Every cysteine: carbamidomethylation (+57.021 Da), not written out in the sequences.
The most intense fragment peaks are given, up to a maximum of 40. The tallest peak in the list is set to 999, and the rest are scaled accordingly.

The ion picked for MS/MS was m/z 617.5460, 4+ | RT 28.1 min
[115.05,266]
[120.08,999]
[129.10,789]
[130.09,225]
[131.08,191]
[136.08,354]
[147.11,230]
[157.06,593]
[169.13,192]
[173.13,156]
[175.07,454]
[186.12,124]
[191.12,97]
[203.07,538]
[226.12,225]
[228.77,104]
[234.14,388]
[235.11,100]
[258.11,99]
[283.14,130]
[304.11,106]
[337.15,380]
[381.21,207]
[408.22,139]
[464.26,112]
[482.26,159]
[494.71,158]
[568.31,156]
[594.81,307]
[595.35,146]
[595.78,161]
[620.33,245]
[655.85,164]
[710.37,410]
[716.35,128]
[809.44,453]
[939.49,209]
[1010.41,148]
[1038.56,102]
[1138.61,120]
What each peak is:
y1: 147.11
y2: 234.14
y3: 381.21
y4: 482.26
y5: 595.35
y6: 710.37
y7: 809.44
y10: 1138.61
y11^2: 620.33
y12^2: 655.85
b2: 203.07
b3: 304.11
b9: 1010.41
y1-H2O: 129.10
y1-NH3: 130.09
a2: 175.07
internal GK: 186.12
internal FS: 235.11
imm F: 120.08
imm Y: 136.08
Top hit: SDTNGKYEDFATSNKVDLTFSK, 0.99
Mods: none
Elemental formula: C107H163N27O40
Error: -0.1 ppm
Matched intensity: 62%
Bond coverage: 13 of 21
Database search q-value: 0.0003

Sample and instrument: The peptides result from digestion with trypsin. Instrument = Q Exactive.